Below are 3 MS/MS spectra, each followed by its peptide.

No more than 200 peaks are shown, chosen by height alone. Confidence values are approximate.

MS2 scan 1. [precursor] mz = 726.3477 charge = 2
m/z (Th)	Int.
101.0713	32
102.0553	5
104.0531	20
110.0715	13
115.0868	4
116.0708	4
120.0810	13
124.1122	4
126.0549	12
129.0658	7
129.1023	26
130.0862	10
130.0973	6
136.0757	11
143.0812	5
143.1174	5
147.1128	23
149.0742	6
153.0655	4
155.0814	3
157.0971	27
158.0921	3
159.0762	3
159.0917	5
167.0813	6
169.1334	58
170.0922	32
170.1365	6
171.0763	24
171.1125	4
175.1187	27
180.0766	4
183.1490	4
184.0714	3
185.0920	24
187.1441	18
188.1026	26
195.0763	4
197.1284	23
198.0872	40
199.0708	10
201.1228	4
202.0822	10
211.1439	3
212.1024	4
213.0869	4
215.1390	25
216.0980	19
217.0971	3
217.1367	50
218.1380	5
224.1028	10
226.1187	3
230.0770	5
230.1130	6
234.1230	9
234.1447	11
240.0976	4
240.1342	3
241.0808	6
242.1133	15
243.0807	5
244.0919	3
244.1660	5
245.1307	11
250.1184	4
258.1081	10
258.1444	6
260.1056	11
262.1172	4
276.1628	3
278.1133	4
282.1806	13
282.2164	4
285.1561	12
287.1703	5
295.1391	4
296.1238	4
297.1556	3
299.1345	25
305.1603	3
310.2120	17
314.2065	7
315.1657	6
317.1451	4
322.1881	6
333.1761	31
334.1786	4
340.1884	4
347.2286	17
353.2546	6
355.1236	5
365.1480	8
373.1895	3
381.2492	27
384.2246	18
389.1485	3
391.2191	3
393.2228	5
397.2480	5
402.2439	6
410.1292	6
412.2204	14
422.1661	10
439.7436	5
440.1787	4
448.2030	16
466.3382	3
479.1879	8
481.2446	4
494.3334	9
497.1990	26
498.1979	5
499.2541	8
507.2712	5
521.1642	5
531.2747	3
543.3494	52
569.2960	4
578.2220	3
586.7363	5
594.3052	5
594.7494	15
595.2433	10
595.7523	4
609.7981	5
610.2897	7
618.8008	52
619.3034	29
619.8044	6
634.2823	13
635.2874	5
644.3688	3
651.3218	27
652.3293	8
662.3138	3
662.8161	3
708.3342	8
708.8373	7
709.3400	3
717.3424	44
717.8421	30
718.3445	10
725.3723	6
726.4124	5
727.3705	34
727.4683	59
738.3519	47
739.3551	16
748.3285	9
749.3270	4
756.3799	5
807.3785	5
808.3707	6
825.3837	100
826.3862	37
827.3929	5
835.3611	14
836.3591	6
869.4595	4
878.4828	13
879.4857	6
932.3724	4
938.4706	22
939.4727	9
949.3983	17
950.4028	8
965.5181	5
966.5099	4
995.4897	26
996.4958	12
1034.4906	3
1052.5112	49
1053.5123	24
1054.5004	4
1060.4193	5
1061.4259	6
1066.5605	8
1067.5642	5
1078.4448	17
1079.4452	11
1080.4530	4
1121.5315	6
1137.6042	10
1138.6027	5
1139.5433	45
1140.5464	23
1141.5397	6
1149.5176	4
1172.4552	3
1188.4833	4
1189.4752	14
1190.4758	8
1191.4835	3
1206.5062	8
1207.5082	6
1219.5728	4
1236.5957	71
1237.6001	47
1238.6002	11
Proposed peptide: QSPSGGLSSGSNAFR [0.99]
Peak labels: 825.38 -> y8, 1236.60 -> y13, 618.80 -> y13(2+), 1052.51 -> y11, 738.35 -> y7, 1237.60 -> y13 M+1, 1139.54 -> y12, 717.34 -> parent-H2O(2+), 198.09 -> b2-H2O, 826.39 -> y8 M+1, 101.07 -> a1, 717.84 -> parent-H2O(2+) M+1, 619.30 -> y13(2+) M+1, 651.32 -> y6, 175.12 -> y1, 157.10 -> int. SP-CO, 497.20 -> b6-NH3, 995.49 -> y10, 188.10 -> a2, 299.13 -> int. PSGG, 1053.51 -> y11 M+1, 185.09 -> int. SP, 1140.55 -> y12 M+1, 938.47 -> y9, 216.10 -> b2, 739.36 -> y7 M+1, 242.11 -> int. PSG, 412.22 -> int. PSGGL, 120.08 -> imm F, 996.50 -> y10 M+1, 285.16 -> a3, 1238.60 -> y13 M+2, 718.34 -> parent-H2O(2+) M+2, 224.10 -> int. PSG-H2O, 199.07 -> b2-NH3, 202.08 -> int. SN, 939.47 -> y9 M+1, 499.25 -> int. PSGGLS, 652.33 -> y6 M+1, 258.14 -> int. GLS, 619.80 -> y13(2+) M+2, 167.08 -> int. SP-H2O, 322.19 -> y2, 315.17 -> int. SGGL, 1121.53 -> y12-H2O, 1141.54 -> y12 M+2, 498.20 -> b6-NH3 M+1, 507.27 -> y4, 827.39 -> y8 M+2, 393.22 -> y3, 609.80 -> y13-H2O(2+), 594.31 -> y5, 807.38 -> y8-H2O, 143.12 -> int. GL-CO, 440.18 -> b5-NH3, 1219.57 -> y13-NH3, 171.11 -> int. GL, 295.14 -> b3-H2O, 296.12 -> b3-NH3, 201.12 -> int. LS, 184.07 -> int. SN-H2O, 305.16 -> y2-NH3, 240.13 -> int. GLS-H2O, 158.09 -> y1-NH3, 662.31 -> y14(2+), 662.82 -> y14(2+) M+1

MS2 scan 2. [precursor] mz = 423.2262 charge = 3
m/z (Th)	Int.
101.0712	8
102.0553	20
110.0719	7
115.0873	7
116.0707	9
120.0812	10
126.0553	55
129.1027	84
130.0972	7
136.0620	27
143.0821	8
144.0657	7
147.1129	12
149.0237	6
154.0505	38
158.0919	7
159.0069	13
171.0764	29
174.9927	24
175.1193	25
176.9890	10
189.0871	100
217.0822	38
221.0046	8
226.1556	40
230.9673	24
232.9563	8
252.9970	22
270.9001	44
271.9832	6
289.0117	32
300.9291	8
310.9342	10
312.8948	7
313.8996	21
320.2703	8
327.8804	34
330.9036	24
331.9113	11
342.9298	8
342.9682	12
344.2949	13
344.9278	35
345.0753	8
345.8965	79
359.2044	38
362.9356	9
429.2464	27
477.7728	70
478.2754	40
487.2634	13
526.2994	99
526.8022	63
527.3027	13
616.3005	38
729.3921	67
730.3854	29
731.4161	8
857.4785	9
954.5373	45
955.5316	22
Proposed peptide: SEPPKLEQPSR [0.99]
Peak labels: 189.09 -> a2, 526.30 -> y9(2+), 477.77 -> y8(2+), 729.39 -> y6, 526.80 -> y9(2+) M+1, 954.54 -> y8, 478.28 -> y8(2+) M+1, 616.30 -> y5, 359.20 -> y3, 217.08 -> b2, 429.25 -> y7(2+), 175.12 -> y1, 102.06 -> imm E, 487.26 -> y4, 527.30 -> y9(2+) M+2, 857.48 -> y7, 101.07 -> imm Q, 158.09 -> y1-NH3

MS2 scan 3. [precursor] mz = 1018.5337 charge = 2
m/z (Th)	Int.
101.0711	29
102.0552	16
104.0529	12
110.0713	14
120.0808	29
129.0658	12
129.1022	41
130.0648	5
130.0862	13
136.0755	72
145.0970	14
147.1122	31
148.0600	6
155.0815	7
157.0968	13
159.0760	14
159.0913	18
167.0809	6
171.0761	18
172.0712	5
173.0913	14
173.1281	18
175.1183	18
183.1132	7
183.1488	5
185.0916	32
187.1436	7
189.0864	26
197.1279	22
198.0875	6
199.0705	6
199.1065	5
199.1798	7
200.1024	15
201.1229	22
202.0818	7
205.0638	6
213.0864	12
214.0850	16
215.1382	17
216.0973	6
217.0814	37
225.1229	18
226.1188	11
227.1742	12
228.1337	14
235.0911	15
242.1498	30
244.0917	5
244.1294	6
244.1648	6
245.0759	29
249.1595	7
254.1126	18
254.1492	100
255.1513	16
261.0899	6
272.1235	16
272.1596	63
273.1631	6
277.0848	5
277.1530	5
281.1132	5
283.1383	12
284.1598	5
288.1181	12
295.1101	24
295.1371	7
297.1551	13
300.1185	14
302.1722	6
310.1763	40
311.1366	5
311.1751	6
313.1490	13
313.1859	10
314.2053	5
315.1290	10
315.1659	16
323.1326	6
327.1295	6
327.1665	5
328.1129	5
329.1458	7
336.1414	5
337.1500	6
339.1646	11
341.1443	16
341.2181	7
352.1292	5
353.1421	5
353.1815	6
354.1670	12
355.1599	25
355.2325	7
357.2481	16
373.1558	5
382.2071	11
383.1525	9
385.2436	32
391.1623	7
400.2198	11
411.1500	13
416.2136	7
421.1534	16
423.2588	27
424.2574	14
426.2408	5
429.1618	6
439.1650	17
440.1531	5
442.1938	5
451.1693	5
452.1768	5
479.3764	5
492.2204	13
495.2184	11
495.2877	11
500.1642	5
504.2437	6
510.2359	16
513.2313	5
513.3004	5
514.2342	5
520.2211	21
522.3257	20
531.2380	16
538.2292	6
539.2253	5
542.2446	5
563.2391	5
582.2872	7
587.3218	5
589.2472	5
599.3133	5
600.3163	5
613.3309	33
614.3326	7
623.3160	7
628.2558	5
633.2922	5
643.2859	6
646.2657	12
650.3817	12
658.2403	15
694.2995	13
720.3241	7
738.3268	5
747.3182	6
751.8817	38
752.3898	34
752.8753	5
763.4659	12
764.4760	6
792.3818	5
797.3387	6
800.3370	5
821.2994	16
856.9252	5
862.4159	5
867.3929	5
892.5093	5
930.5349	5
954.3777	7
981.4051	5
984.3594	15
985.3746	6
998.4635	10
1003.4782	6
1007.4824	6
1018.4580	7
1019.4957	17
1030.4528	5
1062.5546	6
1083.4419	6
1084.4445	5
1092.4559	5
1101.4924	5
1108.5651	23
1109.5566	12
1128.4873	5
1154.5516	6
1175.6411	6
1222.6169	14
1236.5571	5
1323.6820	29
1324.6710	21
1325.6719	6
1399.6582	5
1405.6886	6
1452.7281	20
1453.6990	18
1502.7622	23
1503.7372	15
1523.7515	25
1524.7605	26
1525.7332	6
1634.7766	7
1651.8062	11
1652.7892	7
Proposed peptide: ASLLQAETNSEELQVLYK [0.99]
Peak labels: 254.15 -> b3-H2O, 136.08 -> imm Y, 272.16 -> b3, 129.10 -> y1-H2O, 310.18 -> y2, 385.24 -> b4, 147.11 -> y1, 101.07 -> imm Q, 1323.68 -> y11, 423.26 -> y3, 1524.76 -> y13 M+1, 1523.75 -> y13, 522.33 -> y4, 1452.73 -> y12, 255.15 -> b3-H2O M+1, 357.25 -> a4, 102.06 -> imm E, 1222.62 -> y10, 159.08 -> b2, 130.09 -> y1-NH3, 650.38 -> y5, 763.47 -> y6, 1651.81 -> y14, 495.29 -> b5-H2O, 313.19 -> int. LQA, 998.46 -> b10-NH3, 355.23 -> int. LLQ, 1634.78 -> y14-NH3, 329.15 -> int. QAE, 341.22 -> int. LQV, 244.16 -> a3, 273.16 -> b3 M+1, 764.48 -> y6 M+1, 314.21 -> int. SLL, 892.51 -> y7, 513.30 -> b5, 311.14 -> int. QAE-H2O

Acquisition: Biological source: Drosophila melanogaster. Proteolytic enzyme: trypsin. Instrument used: Q Exactive. Fragmentation used: HCD.